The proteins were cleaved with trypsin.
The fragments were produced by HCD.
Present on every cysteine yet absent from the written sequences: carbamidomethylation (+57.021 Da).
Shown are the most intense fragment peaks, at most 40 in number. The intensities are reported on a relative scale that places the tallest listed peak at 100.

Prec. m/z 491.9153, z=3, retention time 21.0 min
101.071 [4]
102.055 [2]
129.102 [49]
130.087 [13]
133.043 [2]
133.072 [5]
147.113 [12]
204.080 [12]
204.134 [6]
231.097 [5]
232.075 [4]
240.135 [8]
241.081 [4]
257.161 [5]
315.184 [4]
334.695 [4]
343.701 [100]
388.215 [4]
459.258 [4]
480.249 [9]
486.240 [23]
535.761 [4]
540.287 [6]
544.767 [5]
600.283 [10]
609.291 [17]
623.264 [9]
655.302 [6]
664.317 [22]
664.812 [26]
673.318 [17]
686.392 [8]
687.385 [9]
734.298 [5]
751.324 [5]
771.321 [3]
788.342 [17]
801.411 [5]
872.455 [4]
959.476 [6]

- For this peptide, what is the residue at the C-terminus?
  Lysine (K)

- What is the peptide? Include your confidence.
  1) KQEESADARAPSGK [0.99]

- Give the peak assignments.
  y1 = 147.113, y2 = 204.134, y4 = 388.215, y5 = 459.258, y7 = 686.392, y7++ = 343.701, y8 = 801.411, y9 = 872.455, y10 = 959.476, y10++ = 480.249, y11++ = 544.767, y12++ = 609.291, b2 = 257.161, b6 = 673.318, b7 = 788.342, b13++ = 664.317, y1-H2O = 129.102, y1-NH3 = 130.087, y7-H2O++ = 334.695, y11-H2O++ = 535.761, y12-H2O++ = 600.283, y13-NH3++ = 664.812, b2-NH3 = 240.135, b6-H2O = 655.302, b7-NH3 = 771.321, parent-NH3+++ = 486.240, imm Q = 101.071, imm E = 102.055

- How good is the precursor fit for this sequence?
  Error in ppm: +1.4 (calculated m/z 491.9146).